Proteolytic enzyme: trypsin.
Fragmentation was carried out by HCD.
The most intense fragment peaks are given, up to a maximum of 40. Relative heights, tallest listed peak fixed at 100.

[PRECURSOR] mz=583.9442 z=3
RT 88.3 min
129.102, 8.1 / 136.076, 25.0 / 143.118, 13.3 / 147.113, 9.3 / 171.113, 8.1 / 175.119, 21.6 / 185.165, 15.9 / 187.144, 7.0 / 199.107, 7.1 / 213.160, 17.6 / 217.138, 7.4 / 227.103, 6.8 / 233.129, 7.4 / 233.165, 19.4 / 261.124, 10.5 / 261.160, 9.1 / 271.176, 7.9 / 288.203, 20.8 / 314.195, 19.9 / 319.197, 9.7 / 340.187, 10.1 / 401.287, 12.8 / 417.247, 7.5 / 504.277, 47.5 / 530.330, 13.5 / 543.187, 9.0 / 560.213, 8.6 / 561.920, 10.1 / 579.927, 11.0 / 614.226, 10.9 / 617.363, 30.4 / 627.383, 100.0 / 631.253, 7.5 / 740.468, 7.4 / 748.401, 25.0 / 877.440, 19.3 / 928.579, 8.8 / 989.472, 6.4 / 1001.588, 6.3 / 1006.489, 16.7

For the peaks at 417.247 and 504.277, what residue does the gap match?
Between the peaks lies a gap of 87.030, matching serine (S), for which the residue mass is 87.032.

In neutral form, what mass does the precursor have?
1748.811 Da, the result of (m/z minus 1.00728) times 3.

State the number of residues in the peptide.
16 residues in total.

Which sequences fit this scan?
{"ANECAAAIEEMISELR": "high, 99%"}

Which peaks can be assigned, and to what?
| m/z | ion |
|---|---|
| 504.277 | y4 |
| 617.363 | y5 |
| 748.401 | y6 |
| 175.119 | y1 |
| 288.203 | y2 |
| 877.440 | y7 |
| 1006.489 | y8 |
| 614.226 | b7-NH3 |
| 543.187 | b6-NH3 |
| 560.213 | b6 |
| 271.176 | y2-NH3 |
| 631.253 | b7 |
| 417.247 | y3 |

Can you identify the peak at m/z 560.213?
What appears at m/z 560.213 is b6, namely the first 6 residues (ANECAA), charge 1+.